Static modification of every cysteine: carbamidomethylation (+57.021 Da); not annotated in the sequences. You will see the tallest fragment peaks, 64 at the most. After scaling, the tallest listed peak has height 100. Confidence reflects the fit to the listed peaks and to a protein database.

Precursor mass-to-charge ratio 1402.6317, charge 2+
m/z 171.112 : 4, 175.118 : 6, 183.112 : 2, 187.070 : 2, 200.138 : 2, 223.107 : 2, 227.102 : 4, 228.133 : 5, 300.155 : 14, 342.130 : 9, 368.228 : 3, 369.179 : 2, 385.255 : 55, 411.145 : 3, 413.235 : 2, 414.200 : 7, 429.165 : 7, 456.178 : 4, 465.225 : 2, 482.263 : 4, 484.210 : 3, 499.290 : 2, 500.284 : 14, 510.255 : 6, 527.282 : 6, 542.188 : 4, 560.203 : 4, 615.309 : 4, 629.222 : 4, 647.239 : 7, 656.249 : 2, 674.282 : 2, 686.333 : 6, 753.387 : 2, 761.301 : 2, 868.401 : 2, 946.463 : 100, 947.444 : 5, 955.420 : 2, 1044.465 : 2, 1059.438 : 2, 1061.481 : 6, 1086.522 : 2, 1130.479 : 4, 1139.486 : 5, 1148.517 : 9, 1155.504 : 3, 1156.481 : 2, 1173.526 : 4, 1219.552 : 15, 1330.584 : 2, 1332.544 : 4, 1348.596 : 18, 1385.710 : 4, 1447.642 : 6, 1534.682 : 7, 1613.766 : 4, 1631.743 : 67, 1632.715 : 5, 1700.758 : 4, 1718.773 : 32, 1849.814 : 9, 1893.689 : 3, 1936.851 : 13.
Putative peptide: IGELNPEDSMSPSVEASDPYADDPIR
Confidence in the match: 99%
PTMs: none
Elemental formula: C118H182N30O47S
Calculated monoisotopic mass: 2803.2494 Da
Error: -0.2 ppm
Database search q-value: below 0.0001
Organism: Mus musculus
Measured neutral mass: 2803.249 Da
Residues whose order the peaks leave open: I1-G2, P6-E7, P19-A21, P24-I25
Labelled peaks:
175.12 y1+ +R
385.26 y3+ +PI
500.28 y4+ +D
615.31 y5+ +D
946.46 y8+ +PYA
1061.48 y9+ +D
1148.52 y10+ +S
1219.55 y11+ +A
1348.60 y12+ +E
1447.64 y13+ +V
1534.68 y14+ +S
1631.74 y15+ +P
1718.77 y16+ +S
1849.81 y17+ +M
1936.85 y18+ +S
1139.49 y21++ +PED
171.11 b2+ +IG
300.16 b3+ +E
413.24 b4+ +L
527.28 b5+ +N
753.39 b7+ +PE
868.40 b8+ +D
955.42 b9+ +S
1173.53 b11+ +MS
368.23 y3-NH3+
482.26 y4-H2O+
1044.47 y9-NH3+
1330.58 y12-H2O+
1613.77 y15-H2O+
1700.76 y16-H2O+
1130.48 y21-H2O++
510.26 b5-NH3+
1155.50 b11-H2O+
1156.48 b11-NH3+
187.07 internal GE
200.14 internal LN-CO
227.10 internal PE
228.13 internal LN
342.13 internal PED
560.20 internal PEDSM

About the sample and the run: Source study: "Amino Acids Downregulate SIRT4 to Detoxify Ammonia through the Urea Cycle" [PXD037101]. Biological source: Mus musculus. The peptides come from proteins digested with trypsin. The measurements used Orbitrap Fusion Lumos as the mass spectrometer and HCD for fragmentation.